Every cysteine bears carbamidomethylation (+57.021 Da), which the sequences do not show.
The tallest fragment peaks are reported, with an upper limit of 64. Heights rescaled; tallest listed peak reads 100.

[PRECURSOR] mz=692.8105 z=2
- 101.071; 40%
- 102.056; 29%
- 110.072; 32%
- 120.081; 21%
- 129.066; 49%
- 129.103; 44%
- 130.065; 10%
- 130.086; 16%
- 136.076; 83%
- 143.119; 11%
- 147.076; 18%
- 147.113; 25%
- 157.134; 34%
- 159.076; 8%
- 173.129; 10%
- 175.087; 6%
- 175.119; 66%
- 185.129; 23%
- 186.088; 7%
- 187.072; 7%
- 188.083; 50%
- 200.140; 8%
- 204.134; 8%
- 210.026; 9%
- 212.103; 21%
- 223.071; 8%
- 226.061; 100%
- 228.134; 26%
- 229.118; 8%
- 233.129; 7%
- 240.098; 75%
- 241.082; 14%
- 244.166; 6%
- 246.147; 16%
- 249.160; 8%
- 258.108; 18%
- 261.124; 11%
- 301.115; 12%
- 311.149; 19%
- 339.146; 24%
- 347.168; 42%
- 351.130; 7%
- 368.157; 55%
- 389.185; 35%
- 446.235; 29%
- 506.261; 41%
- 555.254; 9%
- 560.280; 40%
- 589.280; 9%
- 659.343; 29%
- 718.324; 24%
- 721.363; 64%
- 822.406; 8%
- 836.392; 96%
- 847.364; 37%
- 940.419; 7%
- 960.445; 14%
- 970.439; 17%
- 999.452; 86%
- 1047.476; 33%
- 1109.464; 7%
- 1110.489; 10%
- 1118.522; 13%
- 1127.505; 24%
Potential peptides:
#1 EQQYDFQVGDR: 99%
Formula: C59H85N17O22; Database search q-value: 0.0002; Organism: Trypanosoma brucei; Stretches of unproven order: E1-Q2, F6-Q7, G9-D10
Fragment annotation:
836.392 y(7)
999.452 y(8)
136.076 immonium Y
240.098 b(2)-H2O
175.119 y(1)
721.363 y(6)
368.157 b(3)-H2O
347.168 y(3)
101.071 immonium Q
446.235 y(4)
102.056 a(1)
228.134 internal QV
1127.505 y(9)
120.081 immonium F
258.108 b(2)
241.082 b(2)-NH3
1110.489 y(9)-NH3
555.254 y(9)-H2O²⁺
200.140 internal QV-CO

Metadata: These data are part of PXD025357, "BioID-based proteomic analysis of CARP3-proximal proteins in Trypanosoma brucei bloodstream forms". Sampled organism(s): Trypanosoma brucei. The peptides result from digestion with trypsin. Acquisition instrument: Q Exactive. Fragments with a clear isotope pattern were recalculated as singly charged ions.